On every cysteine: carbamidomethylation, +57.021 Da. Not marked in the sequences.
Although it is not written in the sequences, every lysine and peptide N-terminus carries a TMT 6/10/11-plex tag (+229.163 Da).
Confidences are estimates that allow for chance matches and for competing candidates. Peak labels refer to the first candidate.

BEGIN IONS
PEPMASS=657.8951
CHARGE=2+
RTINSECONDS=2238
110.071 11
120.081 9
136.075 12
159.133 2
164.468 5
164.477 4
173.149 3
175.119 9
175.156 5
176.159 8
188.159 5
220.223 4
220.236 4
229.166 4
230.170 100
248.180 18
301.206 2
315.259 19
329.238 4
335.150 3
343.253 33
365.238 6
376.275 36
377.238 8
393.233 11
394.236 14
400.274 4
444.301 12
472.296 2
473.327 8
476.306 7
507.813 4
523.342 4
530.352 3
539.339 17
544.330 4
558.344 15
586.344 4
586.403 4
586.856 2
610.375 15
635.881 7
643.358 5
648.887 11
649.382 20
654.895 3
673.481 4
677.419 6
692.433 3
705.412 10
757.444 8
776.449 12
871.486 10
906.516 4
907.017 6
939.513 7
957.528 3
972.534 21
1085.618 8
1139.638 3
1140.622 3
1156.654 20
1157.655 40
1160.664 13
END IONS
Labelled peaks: {"376.275": "y_1+ +K", "539.339": "y_2+ +Y", "610.375": "y_3+ +A", "757.444": "y_4+ +F", "871.486": "y_5+ +N", "972.534": "y_6+ +T", "343.253": "b_1+ +L", "444.301": "b_2+ +T", "558.344": "b_3+ +N", "705.412": "b_4+ +F", "776.449": "b_5+ +A", "939.513": "b_6+ +Y", "315.259": "a_1+", "530.352": "a_3+", "677.419": "a_4+", "648.887": "p-H2O++", "649.382": "p-NH3++", "120.081": "Imm-F", "136.075": "Imm-Y", "230.170": "intact tag"}
Sequence: LTNFAYK
Certainty: 99%
Other candidates: none in contention
Modifications: only the fixed ones; Molecular formula: C57[13C]8H101N11[15N]2O15; Mass error: +0.6 ppm; Share of listed intensity explained: 56%; Cleavages seen: 6 of 6; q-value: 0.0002

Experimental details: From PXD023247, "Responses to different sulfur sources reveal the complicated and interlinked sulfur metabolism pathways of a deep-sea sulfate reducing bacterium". Taxon: Oceanidesulfovibrio marinus. Sample details: run type: fraction series; strain: CS1; material: cells. Proteins were subjected to digestion with trypsin. Instrument and fragmentation method: Q Exactive Plus, HCD.